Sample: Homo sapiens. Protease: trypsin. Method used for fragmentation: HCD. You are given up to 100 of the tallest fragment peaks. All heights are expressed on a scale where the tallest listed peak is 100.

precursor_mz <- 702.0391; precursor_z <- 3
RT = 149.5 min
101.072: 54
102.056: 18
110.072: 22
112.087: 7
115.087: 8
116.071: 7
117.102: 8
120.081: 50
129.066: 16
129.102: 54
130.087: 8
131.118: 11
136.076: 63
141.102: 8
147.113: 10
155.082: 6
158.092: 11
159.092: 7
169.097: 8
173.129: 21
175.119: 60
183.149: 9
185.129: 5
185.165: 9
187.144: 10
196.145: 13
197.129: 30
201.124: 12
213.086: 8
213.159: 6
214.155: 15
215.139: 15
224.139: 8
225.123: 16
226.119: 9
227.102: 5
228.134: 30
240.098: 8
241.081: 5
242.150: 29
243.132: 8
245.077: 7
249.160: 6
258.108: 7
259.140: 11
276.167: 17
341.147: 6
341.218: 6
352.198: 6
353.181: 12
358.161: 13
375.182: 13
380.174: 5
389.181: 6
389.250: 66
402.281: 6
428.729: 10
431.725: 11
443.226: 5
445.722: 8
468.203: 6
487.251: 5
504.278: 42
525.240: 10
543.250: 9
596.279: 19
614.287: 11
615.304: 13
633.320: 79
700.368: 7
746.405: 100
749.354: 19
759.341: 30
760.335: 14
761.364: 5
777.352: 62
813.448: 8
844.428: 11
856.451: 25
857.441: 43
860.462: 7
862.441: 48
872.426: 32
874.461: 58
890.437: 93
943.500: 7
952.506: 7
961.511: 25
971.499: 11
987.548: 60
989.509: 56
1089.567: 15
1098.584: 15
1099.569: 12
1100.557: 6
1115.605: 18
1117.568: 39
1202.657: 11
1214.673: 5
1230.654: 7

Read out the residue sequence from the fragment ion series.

The precursor appears at m/z 702.0391 with charge 3+; its neutral mass is 2103.095 Da.

y ions in order from the C-terminus, measured from water plus a proton (19.018):
y1 175.119: +156.101 = R
y2 276.167: +101.048 = T
y3 389.250: +113.083 = L/I
y4 504.278: +115.028 = D
y5 633.320: +129.042 = E
y6 746.405: +113.085 = L/I
y7 874.461: +128.056 = Q
y8 987.548: +113.087 = L/I
y9 1115.605: +128.057 = Q
y10 1214.673: +99.068 = V
Difference between MH+ and the last y ion: 889.43 = an unresolved gap

The b-ion series, read from the N-terminus, with a start of 1.007 (one proton):
b2 258.108: +257.101 = tentatively A + W, or C(+57.02) + P, or E + Q, order unknown
b4 543.250: +285.142 = tentatively E + R, or V + W, order unknown
b5 614.287: +71.037 = A
b6 777.352: +163.065 = Y
b7 890.437: +113.085 = L/I
b8 989.509: +99.072 = V
b9 1117.568: +128.059 = Q
b10 1230.654: +113.086 = L/I

Together the steps give <257.101><285.142>AYLVQLQLEDLTR, with each open stretch written as its mass. I and L are not distinguished.

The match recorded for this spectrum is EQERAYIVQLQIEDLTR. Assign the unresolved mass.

257.101: EQ, 257.101 by calculation
285.142: ER, 285.144 by calculation
Calculated mass 2103.096 Da; observed 2103.095 Da.

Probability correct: 99%
Annotated peaks: 101.072 [immonium Q]; 102.056 [a1]; 112.087 [immonium R-NH3]; 136.076 [immonium Y]; 158.092 [y1-NH3]; 175.119 [y1]; 185.165 [internal IV-CO]; 187.144 [internal LT-CO]; 197.129 [internal LT-H2O]; 213.159 [internal IV]; 214.155 [internal QL-CO]; 215.139 [internal LT]; 225.123 [internal IE-H2O]; 228.134 [internal VQ]; 240.098 [b2-H2O]; 241.081 [b2-NH3]; 242.150 [internal QL]; 243.132 [internal IE]; 245.077 [internal ED]; 258.108 [b2]; 259.140 [y2-NH3]; 276.167 [y2]; 341.218 [internal IVQ]; 358.161 [internal IED]; 380.174 [b6-H2O++]; 389.181 [b6++]; 389.250 [y3]; 428.729 [y7-H2O++]; 445.722 [b7++]; 487.251 [y4-NH3]; 504.278 [y4]; 525.240 [b4-H2O]; 543.250 [b4]; 596.279 [b5-H2O]; 614.287 [b5]; 615.304 [y5-H2O]; 633.320 [y5]; 746.405 [y6]; 749.354 [a6]; 759.341 [b6-H2O]; 777.352 [b6]; 856.451 [y7-H2O]; 857.441 [y7-NH3]; 862.441 [a7]; 872.426 [b7-H2O]; 874.461 [y7]; 890.437 [b7]; 961.511 [a8]; 971.499 [b8-H2O]; 987.548 [y8]; 989.509 [b8]; 1089.567 [a9]; 1098.584 [y9-NH3]; 1115.605 [y9]; 1117.568 [b9]; 1202.657 [a10]; 1214.673 [y10]; 1230.654 [b10]